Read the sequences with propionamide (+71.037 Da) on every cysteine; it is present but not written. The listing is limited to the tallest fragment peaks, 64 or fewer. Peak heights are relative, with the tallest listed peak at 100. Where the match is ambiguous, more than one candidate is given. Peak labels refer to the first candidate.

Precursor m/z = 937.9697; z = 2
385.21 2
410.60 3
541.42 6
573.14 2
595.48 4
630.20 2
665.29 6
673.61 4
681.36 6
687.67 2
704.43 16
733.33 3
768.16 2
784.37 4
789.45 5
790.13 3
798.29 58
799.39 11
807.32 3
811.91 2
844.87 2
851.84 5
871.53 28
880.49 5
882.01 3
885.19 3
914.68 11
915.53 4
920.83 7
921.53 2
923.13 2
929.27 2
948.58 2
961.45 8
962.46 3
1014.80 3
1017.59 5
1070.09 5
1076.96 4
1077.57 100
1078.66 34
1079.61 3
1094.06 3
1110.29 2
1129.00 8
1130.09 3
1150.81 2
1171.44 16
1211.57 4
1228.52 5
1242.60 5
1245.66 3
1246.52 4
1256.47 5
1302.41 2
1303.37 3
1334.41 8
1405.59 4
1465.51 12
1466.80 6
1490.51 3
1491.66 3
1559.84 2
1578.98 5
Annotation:
- b4, 385.21
- b5, 541.42
- y4, 573.14
- y5, 630.20
- b6, 704.43
- b7-NH3, 784.37
- y13++, 789.45
- y7, 798.29
- y7 isotope, 799.39
- b15++, 871.53
- b8, 914.68
- b8 isotope, 915.53
- y8, 961.45
- y8 isotope, 962.46
- b9, 1077.57
- b9 isotope, 1078.66
- y10, 1171.44
- b11-NH3, 1228.52
- b11, 1245.66
- y11, 1334.41
- b13, 1465.51
- y12, 1490.51
- y12 isotope, 1491.66
Proposed peptide: ALISRYPLYPAGYFED
Estimated confidence: high, 99%
Protein match: 2-methylserine hydroxymethyltransferase (mshmt, A0A4P9CBU7)
Location: 403-418
Measured neutral mass: 1873.925 Da

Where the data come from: Species of origin: Eubacterium maltosivorans. Sample conditions: material: cells; time: late exponential phase. Peptides were generated by digestion with trypsin. Acquired on LTQ Orbitrap with CID. Fragment masses are of low resolution, good to about 0.5 m/z.